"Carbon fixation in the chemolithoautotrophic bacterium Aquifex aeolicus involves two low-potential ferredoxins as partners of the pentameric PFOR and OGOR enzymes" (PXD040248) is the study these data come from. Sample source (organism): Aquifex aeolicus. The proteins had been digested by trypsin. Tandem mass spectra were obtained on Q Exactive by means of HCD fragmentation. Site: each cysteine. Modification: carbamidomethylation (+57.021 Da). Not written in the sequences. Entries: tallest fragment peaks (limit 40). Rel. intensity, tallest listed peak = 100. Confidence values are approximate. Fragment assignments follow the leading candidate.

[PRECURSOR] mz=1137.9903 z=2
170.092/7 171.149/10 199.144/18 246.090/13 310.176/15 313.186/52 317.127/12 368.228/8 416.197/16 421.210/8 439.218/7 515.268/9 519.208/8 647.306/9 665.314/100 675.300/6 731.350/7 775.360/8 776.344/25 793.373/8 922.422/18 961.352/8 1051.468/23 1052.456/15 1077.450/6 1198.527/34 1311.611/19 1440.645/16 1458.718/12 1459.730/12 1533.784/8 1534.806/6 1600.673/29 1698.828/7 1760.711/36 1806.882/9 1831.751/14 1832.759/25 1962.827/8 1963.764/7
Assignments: {"a2": 171.149, "b2": 199.144, "internal-NM": 246.090, "y2": 310.176, "b3": 313.186, "internal-NMA": 317.127, "internal-VNMA": 416.197, "y3-H2O": 421.210, "y3": 439.218, "b5": 515.268, "internal-PEEY": 519.208, "y5-H2O": 647.306, "y5": 665.314, "b6": 675.300, "y6-H2O": 775.360, "y6-NH3": 776.344, "y6": 793.373, "y7": 922.422, "y8": 1051.468, "b9": 1077.450, "y9": 1198.527, "y10": 1311.611, "y11": 1440.645, "y12": 1600.673, "y13": 1760.711, "y14": 1831.751, "y14 M+1": 1832.759}
Suggested sequence: VVNMACCELFEEQPEEYK, 99%
Mods: only the fixed ones; Formula: C97H147N23O34S3; Calculated mass: 2273.9643 Da; Precursor error: +0.8 ppm; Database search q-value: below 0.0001; Protein match: Transketolase (tkt, O67642); Protein positions: 604-621; Protein's organism: Aquifex aeolicus